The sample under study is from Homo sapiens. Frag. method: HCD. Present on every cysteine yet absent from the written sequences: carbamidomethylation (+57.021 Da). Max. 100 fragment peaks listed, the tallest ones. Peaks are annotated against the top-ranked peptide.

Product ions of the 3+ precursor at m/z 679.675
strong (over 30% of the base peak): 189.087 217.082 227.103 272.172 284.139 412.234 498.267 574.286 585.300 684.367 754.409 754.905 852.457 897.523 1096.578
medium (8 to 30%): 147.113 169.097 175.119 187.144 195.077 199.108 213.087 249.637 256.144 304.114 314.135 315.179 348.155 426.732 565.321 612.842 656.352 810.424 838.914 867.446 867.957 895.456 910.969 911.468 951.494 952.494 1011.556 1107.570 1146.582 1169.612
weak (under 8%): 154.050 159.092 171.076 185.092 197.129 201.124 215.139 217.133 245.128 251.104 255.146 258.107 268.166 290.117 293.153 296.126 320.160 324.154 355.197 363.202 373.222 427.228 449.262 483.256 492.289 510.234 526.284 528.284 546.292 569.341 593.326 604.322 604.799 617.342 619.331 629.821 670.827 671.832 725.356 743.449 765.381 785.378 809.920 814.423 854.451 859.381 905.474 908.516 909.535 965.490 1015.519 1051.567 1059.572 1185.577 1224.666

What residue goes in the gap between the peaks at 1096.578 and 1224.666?
The observed gap, 128.088, agrees with the residue mass of lysine (K), 128.095.

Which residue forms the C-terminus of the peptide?
R, arginine.

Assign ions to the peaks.
175.119,y1 +R
272.172,y2 +P
498.267,y4 +PE
249.637,y4^2+
585.300,y5 +S
293.153,y5^2+
684.367,y6 +V
852.457,y8 +PA
426.732,y8^2+
1096.578,y10 +PF
1224.666,y11 +K
612.842,y11^2+
754.409,y13^2+ +PW
867.446,y15^2+ +PE
910.969,y16^2+ +S
217.082,b2 +SE
304.114,b3 +S
255.146,y2-NH3
604.322,y11-NH3^2+
809.920,y14-H2O^2+
189.087,a2
169.097,internal PA
185.092,internal SP
199.108,internal PE-CO
217.133,internal PF-CO
227.103,internal PE
245.128,internal PF
256.144,internal PW-CO
268.166,internal PAV
284.139,internal PW
296.126,internal ESP-H2O
314.135,internal ESP
324.154,internal PEP
355.197,internal PAVS
373.222,internal KPF
412.234,internal PWK
510.234,internal PEPW
656.352,internal PWKPF
159.092,imm. W
754.905,y13^2+ isotope
911.468,y16^2+ isotope

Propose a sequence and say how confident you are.
SESPEPWKPFPAVSPEPR
Estimated confidence: 0.99

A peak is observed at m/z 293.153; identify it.
For m/z 293.153, the assignment is y5^2+: the last 5 residues (SPEPR), charge 2+.

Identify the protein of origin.
Chromosome alignment-maintaining phosphoprotein 1 (CHAMP1, Q96JM3), residues 284 to 301.

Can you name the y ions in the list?
y1, y2, y4, y5, y6, y8, y10, y11, y13, y15 and y16.